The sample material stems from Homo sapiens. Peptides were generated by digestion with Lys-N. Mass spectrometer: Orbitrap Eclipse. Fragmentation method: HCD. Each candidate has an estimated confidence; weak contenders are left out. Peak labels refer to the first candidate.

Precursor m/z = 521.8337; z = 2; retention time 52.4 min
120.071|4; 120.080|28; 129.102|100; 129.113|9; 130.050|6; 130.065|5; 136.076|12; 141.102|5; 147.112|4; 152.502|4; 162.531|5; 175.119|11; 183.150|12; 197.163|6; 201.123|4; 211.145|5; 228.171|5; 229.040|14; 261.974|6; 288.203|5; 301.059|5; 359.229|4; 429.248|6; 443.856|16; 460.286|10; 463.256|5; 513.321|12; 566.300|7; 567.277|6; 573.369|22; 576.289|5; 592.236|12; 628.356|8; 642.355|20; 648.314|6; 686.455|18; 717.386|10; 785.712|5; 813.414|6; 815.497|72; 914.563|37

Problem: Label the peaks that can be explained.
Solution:
175.119	y1 +R
288.203	y2 +L
460.286	y4 +TA
573.369	y5 +L
686.455	y6 +I
815.497	y7 +E
914.563	y8 +V
228.171	b2 +KV
211.145	b2-NH3
513.321	prec-NH3^2+
129.113	immonium R

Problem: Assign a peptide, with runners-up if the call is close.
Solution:
1) KVEILTALR (99%)

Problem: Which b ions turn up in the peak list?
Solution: b2.

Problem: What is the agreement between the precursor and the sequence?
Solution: The m/z should be 521.8346 in theory, so the error is -1.7 ppm.

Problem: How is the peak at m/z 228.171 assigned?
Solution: The signal at m/z 228.171 is annotated b2: the first 2 residues (KV), charge 1+.

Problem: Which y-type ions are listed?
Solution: y1, y2, y4, y5, y6, y7 and y8.